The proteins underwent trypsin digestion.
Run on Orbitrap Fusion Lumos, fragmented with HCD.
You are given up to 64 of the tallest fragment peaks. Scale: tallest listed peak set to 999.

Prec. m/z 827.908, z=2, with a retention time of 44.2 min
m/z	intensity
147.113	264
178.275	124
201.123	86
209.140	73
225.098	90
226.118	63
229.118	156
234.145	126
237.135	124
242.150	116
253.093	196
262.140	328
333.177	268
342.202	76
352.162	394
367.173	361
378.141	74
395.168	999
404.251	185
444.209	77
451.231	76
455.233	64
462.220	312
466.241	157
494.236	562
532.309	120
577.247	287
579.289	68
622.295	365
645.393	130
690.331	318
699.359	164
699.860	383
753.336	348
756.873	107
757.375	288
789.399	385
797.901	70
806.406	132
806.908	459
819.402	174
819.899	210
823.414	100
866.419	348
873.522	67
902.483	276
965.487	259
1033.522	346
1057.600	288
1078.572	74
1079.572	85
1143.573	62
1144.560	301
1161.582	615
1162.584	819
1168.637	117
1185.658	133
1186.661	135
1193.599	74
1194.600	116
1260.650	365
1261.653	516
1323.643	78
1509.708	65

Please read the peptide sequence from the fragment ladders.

A precursor at m/z 827.908 with charge 2+ means a neutral mass of 1653.801 Da.

Starting from water plus a proton (19.018), the y series reads from the C-terminus:
y1 147.113: +128.095 = K
y2 262.140: +115.027 = D
y3 333.177: +71.037 = A
y4 462.220: +129.043 = E
y5 577.247: +115.027 = D
y6 690.331: +113.084 = L/I
y7 789.399: +99.068 = V
y8 902.483: +113.084 = L/I
y9 1033.522: +131.039 = M
y10 1161.582: +128.060 = Q
y11 1260.650: +99.068 = V
From the last y ion up to MH+: 394.16 = residues not identified by this step

Here is the b series, read from the N-terminus and starting from a proton (1.007):
b 395.168: +394.161 = residues not identified by this step
b 494.236: +99.068 = V
b 622.295: +128.059 = Q
b 753.336: +131.041 = M
b 866.419: +113.083 = L/I
b 965.487: +99.068 = V
b 1078.572: +113.085 = L/I
b 1193.599: +115.027 = D

Result: {394.161}VQMLVLDEADK, incomplete where a mass is shown. L is written for L/I.

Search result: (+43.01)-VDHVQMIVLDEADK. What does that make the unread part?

394.161 = (+43.01)-VDH (calculated 394.160)
Total: 1653.803 Da calculated, 1653.801 Da from the precursor.

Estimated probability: 90%
Fragment ions:
- y1, 147.113
- y2, 262.140
- y3, 333.177
- y4, 462.220
- y5, 577.247
- y6, 690.331
- y7, 789.399
- y8, 902.483
- y9, 1033.522
- y10, 1161.582
- y11, 1260.650
- y12(2+), 699.359
- y13(2+), 756.873
- b3, 395.168
- b4, 494.236
- b5, 622.295
- b6, 753.336
- b7, 866.419
- b8, 965.487
- b9, 1078.572
- b10, 1193.599
- y4-18, 444.209
- y10-18, 1143.573
- y10-17, 1144.560
- a3, 367.173
- a4, 466.241
- prec-17(2+), 819.402
- LD-28 internal, 201.123
- HV-28 internal, 209.140
- DH-28 internal, 225.098
- LD internal, 229.118
- HV internal, 237.135
- DH internal, 253.093
- DHV internal, 352.162
- prec-17(2+) iso1, 819.899
- b9 iso1, 1079.572
- y10 iso1, 1162.584
- y11 iso1, 1261.653